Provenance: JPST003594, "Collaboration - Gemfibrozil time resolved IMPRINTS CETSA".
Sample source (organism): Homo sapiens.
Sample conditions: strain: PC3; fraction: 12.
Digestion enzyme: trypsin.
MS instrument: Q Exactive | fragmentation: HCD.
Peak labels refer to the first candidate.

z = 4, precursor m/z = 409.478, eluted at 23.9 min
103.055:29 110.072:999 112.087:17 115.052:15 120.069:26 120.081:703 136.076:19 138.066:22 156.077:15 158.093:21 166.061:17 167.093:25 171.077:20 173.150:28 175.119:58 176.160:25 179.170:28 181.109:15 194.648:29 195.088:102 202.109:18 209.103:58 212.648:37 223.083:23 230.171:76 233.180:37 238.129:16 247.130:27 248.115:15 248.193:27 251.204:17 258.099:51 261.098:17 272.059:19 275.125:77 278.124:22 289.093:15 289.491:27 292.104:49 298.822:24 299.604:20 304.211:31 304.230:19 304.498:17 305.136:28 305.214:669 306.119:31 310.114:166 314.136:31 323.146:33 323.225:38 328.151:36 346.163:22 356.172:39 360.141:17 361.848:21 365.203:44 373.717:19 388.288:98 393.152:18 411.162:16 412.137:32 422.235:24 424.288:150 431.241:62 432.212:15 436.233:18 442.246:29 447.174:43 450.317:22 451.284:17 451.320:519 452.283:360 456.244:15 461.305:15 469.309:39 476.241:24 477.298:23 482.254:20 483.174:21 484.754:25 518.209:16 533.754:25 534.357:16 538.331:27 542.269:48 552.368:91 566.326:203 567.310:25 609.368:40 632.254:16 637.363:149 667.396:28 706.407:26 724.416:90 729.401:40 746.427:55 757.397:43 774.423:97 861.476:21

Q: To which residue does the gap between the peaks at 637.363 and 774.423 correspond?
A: The distance between the peaks is 137.060, which fits the residue mass of histidine (H), 137.059.

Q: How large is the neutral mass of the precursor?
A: 1633.883 Da = 4 × (m/z − 1.00728).

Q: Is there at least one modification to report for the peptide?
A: Yes, this peptide has a TMTpro tag on the N-terminus and a TMTpro tag on K9.

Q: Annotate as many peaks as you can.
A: {"451.320": "y1", "552.368": "y2", "667.396": "y3", "724.416": "y4", "861.476": "y5", "431.241": "y5 2+", "452.283": "b1", "566.326": "b2", "637.363": "b3", "774.423": "b4", "456.244": "b5 2+", "304.498": "b5 3+", "484.754": "b6 2+", "542.269": "b7 2+", "361.848": "b7 3+", "534.357": "y2-H2O", "706.407": "y4-H2O", "422.235": "y5-H2O 2+", "757.397": "b4-NH3", "476.241": "b6-NH3 2+", "533.754": "b7-NH3 2+", "424.288": "a1", "538.331": "a2", "609.368": "a3", "746.427": "a4", "167.093": "internal HG-CO", "181.109": "internal AH-CO", "195.088": "internal HG", "209.103": "internal AH", "247.130": "internal HH-CO", "275.125": "internal HH", "310.114": "internal HGD", "323.146": "internal NAH", "346.163": "internal AHH", "411.162": "internal HGDT", "447.174": "internal HHGD", "110.072": "immonium H", "120.081": "immonium F", "305.214": "tag ion"}

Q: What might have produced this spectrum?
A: [TMTpro]-FNAHHGDTK[TMTpro], high, 99%

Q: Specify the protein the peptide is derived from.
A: Diphosphomevalonate decarboxylase (MVD, P53602), residues 291 to 299.

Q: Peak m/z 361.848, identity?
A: The ion b7 3+ accounts for m/z 361.848: the first 7 residues (FNAHHGD), charge 3+.

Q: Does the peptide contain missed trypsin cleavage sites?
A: It has none.